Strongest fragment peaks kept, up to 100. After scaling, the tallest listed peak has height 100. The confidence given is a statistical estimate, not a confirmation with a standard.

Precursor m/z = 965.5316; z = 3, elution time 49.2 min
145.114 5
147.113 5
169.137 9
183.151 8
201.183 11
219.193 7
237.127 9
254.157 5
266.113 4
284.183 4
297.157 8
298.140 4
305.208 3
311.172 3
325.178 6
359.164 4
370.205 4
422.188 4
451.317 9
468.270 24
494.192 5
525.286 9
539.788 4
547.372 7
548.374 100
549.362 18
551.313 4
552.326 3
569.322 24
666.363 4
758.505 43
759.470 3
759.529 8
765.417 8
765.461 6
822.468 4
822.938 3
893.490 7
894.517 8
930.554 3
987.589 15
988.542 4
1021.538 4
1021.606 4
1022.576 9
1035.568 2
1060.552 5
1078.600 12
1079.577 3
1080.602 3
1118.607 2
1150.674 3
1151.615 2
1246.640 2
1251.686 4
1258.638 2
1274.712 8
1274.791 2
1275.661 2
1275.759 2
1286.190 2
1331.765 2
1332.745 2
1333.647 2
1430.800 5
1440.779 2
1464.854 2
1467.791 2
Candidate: [iTRAQ8plex]-YTPVQQGPVGVNVTYGGDPIPK[iTRAQ8plex]
Probability: 99%
Modifications: an iTRAQ 8-plex tag on the N-terminus and an iTRAQ 8-plex tag on K22
Formula: C118[13C]14H208N32[15N]2O38
Explained intensity: 54%
Bond coverage: 13 of 21
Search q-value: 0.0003
Species: Homo sapiens
Measured neutral mass: 2893.573 Da
Peak labels: 451.32 -> y1, 548.37 -> y2, 758.51 -> y4, 930.55 -> y6, 987.59 -> y7, 1251.69 -> y9, 468.27 -> b1, 569.32 -> b2, 666.36 -> b3, 893.49 -> b5, 1078.60 -> b7, 1274.71 -> b9, 1430.80 -> b11, 1332.75 -> y10-H2O, 551.31 -> b2-H2O, 1060.55 -> b7-H2O, 311.17 -> GPVG internal, 370.21 -> VGVN internal

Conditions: The sample was prepared from Homo sapiens. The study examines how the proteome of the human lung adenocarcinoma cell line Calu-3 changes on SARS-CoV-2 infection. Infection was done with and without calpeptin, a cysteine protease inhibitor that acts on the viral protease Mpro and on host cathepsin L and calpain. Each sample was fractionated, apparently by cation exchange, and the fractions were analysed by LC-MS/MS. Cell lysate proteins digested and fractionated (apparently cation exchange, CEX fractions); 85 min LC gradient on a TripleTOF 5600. Experimental condition: strain: Calu-3; material: cells. Digestion protease: trypsin. The instrument was TripleTOF 5600.